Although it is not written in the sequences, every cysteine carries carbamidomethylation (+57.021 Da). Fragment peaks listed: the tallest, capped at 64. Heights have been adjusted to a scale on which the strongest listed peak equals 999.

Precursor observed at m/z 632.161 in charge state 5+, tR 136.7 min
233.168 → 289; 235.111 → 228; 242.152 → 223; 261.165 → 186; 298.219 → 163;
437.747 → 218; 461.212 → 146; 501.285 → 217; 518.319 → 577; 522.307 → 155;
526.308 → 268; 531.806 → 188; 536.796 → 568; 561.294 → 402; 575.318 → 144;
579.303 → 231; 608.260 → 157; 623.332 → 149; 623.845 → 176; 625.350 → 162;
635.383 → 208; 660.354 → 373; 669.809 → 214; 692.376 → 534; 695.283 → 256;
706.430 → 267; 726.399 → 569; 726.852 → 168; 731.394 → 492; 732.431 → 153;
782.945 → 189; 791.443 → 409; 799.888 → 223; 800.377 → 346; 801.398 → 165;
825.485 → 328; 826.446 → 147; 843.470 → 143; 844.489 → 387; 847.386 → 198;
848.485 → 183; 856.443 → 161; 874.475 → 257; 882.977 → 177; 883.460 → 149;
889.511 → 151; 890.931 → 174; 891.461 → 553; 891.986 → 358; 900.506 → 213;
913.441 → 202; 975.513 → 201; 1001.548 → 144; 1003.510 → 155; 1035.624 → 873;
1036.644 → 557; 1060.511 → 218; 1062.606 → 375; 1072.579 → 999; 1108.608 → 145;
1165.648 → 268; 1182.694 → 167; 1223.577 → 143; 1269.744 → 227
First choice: QLHEAIVTLGLAEPSTNISFPLVTVHLEK (confidence 90%)
Mods: none; Molecular formula: C144H234N36O43; Calculated monoisotopic mass: 3155.7231 Da; Cleavages seen: 10 of 28; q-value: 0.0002; Organism: Homo sapiens; Observed mass: 3155.769 Da
Ions assigned: 242.152 -> b2, 437.747 -> b8-H2O^2, 518.319 -> y9^2, 526.308 -> y4, 531.806 -> b10^2, 579.303 -> b5, 692.376 -> b6, 791.443 -> b7, 825.485 -> y7, 874.475 -> b8-H2O, 882.977 -> y16-NH3^2, 1035.624 -> y9, 1062.606 -> b10, 1165.648 -> y10-NH3, 1182.694 -> y10, 1269.744 -> y11

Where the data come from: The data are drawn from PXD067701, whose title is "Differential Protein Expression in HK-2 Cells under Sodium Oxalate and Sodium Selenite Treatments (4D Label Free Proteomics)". The sample is from Homo sapiens. Conditions of this sample: strain: HK-2; material: cells; treatment: sodium oxalate. Protein digestion was performed with trypsin. Peptides were fragmented with HCD and the spectra were recorded on Q Exactive.